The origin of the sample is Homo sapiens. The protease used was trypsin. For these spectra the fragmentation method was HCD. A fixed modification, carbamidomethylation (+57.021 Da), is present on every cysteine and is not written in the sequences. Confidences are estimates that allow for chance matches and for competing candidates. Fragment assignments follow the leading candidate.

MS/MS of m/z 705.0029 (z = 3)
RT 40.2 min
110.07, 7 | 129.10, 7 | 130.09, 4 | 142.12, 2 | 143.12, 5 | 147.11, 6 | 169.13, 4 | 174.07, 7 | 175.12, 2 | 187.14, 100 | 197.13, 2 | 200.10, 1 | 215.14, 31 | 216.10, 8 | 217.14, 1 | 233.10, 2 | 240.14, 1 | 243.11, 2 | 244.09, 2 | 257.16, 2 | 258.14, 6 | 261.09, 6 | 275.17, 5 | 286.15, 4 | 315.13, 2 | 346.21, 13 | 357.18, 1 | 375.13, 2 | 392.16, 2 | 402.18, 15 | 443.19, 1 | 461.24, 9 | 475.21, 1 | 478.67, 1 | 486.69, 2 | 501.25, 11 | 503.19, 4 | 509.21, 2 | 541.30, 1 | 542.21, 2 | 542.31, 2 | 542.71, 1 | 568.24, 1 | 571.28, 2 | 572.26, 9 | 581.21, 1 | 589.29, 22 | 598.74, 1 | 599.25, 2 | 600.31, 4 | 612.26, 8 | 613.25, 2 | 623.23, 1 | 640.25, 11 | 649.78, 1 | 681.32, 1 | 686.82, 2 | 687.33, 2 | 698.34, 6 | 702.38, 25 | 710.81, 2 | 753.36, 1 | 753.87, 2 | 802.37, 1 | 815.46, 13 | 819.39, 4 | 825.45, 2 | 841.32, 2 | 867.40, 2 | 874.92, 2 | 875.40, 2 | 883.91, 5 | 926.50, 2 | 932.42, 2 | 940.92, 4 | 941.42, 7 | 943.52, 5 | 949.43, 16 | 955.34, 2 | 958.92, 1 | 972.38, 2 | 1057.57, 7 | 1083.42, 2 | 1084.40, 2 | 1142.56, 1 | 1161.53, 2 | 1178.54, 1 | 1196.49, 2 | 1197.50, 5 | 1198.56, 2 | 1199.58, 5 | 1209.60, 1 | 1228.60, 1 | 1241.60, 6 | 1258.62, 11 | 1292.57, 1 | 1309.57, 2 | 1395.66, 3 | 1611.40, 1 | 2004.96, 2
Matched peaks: 187.14: a2; 215.14: b2; 702.38: y6; 589.29: y5; 815.46: y7; 346.21: y3; 461.24: y4; 572.26: y5-NH3; 216.10: int EN-CO; 1057.57: y9; 110.07: imm(H); 129.10: y1-H2O; 941.42: y15-NH3²⁺; 258.14: y2-NH3; 147.11: y1; 943.52: y8; 275.17: y2; 130.09: y1-NH3; 571.28: y5-H2O; 315.13: int QDA; 926.50: y8-NH3; 244.09: int EN; 257.16: y2-H2O; 875.40: b14-H2O²⁺; 243.11: int NQ; 509.21: int ENQH; 753.87: b12-H2O²⁺; 197.13: b2-H2O; 357.18: int IQD; 443.19: int QDAQ; 649.78: b10²⁺; 200.10: int AQ
Putative IDs:
- TLM(+15.99)ENQHWNQLIQDAQK [90%]
Modified residues: oxidation on M3; Monoisotopic mass: 2112.0058 Da; Backbone bonds with an ion: 10 of 16; Protein: Probable helicase senataxin (SETX, Q7Z333); Position in protein: 2427-2443; Species: Homo sapiens; Measured neutral mass: 2111.987 Da; Residues the ladder does not order: T1-L2, M3-W8